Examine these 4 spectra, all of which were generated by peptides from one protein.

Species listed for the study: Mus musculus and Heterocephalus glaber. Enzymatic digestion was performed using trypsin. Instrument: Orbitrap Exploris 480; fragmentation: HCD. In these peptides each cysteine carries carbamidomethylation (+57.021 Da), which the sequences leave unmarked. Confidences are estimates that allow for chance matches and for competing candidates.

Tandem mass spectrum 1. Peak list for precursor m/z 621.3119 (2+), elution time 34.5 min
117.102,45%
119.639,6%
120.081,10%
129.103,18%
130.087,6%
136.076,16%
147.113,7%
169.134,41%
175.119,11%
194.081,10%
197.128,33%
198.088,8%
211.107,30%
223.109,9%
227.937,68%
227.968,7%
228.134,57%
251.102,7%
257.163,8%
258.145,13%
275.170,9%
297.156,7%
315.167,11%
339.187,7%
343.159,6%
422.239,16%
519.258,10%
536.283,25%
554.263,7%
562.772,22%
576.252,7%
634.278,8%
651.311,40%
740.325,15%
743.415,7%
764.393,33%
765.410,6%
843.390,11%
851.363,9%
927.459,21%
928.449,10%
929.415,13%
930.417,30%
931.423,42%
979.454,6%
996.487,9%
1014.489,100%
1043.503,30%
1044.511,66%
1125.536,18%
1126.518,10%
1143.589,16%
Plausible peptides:
* VQSYLDNFQK: confident, 99%
Matched peaks: 147.11 y1+; 275.17 y2+; 422.24 y3+; 536.28 y4+; 651.31 y5+; 764.39 y6+; 927.46 y7+; 1014.49 y8+; 228.13 b2+; 315.17 b3+; 129.10 y1-H2O+; 130.09 y1-NH3+; 257.16 y2-H2O+; 258.15 y2-NH3+; 519.26 y4-NH3+; 634.28 y5-NH3+; 996.49 y8-H2O+; 562.77 y9-H2O++; 211.11 b2-NH3+; 297.16 b3-H2O+; 223.11 internal SY-CO; 251.10 internal SY; 343.16 internal LDN; 120.08 immonium F; 136.08 immonium Y

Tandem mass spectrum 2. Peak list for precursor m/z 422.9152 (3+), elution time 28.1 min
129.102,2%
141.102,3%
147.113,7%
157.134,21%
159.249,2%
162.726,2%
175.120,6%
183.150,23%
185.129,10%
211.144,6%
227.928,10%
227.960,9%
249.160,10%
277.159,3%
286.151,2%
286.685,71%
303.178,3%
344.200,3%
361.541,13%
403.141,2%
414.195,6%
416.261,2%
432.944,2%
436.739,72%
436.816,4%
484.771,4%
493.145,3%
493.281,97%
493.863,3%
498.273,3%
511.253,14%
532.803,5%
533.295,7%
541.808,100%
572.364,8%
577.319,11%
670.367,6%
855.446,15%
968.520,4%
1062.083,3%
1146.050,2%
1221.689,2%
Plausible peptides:
* LAPLGQDIRQR: confident, 99%
Matched peaks: 175.12 y1+; 303.18 y2+; 572.36 y4+; 286.69 y4++; 344.20 y5++; 436.74 y7++; 493.28 y8++; 541.81 y9++; 361.54 y9+++; 185.13 b2+; 286.15 y2-NH3+; 670.37 y5-NH3+; 855.45 y7-NH3+; 968.52 y8-NH3+; 484.77 y8-NH3++; 532.80 y9-H2O++; 533.30 y9-NH3++; 157.13 a2+; 183.15 internal PL-CO; 211.14 internal PL; 511.25 internal PLGQD

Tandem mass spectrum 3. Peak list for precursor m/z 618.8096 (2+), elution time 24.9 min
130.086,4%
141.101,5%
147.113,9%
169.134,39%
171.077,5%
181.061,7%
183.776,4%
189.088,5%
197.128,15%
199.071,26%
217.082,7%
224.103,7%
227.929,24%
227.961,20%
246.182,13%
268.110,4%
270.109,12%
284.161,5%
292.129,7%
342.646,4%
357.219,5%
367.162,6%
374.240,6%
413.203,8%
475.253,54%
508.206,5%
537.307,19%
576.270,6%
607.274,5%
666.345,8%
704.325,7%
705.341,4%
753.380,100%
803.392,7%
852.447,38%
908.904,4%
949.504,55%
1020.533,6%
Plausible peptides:
* ESAPVSEYQVK: confident, 99%
Matched peaks: 147.11 y1+; 246.18 y2+; 374.24 y3+; 537.31 y4+; 666.35 y5+; 753.38 y6+; 852.45 y7+; 949.50 y8+; 475.25 y8++; 1020.53 y9+; 217.08 b2+; 130.09 y1-NH3+; 199.07 b2-H2O+; 270.11 b3-H2O+; 367.16 b4-H2O+; 189.09 a2+; 169.13 internal PV-CO; 197.13 internal PV; 284.16 internal PVS; 292.13 internal YQ; 413.20 internal PVSE; 508.21 internal SEYQ; 576.27 internal PVSEY; 704.33 internal PVSEYQ

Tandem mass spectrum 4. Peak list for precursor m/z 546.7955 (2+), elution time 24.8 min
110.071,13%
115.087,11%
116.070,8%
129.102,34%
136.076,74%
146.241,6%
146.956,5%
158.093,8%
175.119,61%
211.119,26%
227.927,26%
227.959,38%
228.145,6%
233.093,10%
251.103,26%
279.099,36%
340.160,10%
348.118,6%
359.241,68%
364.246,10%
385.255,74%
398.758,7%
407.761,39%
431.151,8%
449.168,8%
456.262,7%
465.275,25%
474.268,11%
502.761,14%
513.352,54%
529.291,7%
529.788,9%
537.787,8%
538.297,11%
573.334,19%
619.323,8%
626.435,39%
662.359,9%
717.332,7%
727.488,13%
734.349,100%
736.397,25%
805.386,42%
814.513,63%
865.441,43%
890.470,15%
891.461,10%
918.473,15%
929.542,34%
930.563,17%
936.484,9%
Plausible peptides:
* AREYVDALR: confident, 99%
Matched peaks: 175.12 y1+; 359.24 y3+; 474.27 y4+; 573.33 y5+; 736.40 y6+; 865.44 y7+; 228.15 b2+; 619.32 b5+; 734.35 b6+; 805.39 b7+; 918.47 b8+; 158.09 y1-NH3+; 456.26 y4-H2O+; 502.76 y8-NH3++; 211.12 b2-NH3+; 340.16 b3-NH3+; 717.33 b6-NH3+; 890.47 a8+; 537.79 parent-H2O++; 136.08 immonium Y
Probably mixed in: YDSTLKPLR, 2+, precursor 546.81. Ions: 279.10 b2+; 385.26 y3+; 513.35 y4+; 626.44 y5+; 727.49 y6+; 814.51 y7+; 929.54 y8+

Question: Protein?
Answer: Apolipoprotein A-I (Apoa1, G5BQH5, Heterocephalus glaber).

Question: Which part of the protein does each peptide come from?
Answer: VQSYLDNFQK (120-129), LAPLGQDIRQR (164-174), AREYVDALR (175-183), ESAPVSEYQVK (206-216).

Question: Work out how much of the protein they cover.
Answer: 41 of 264 residues, which is 16%.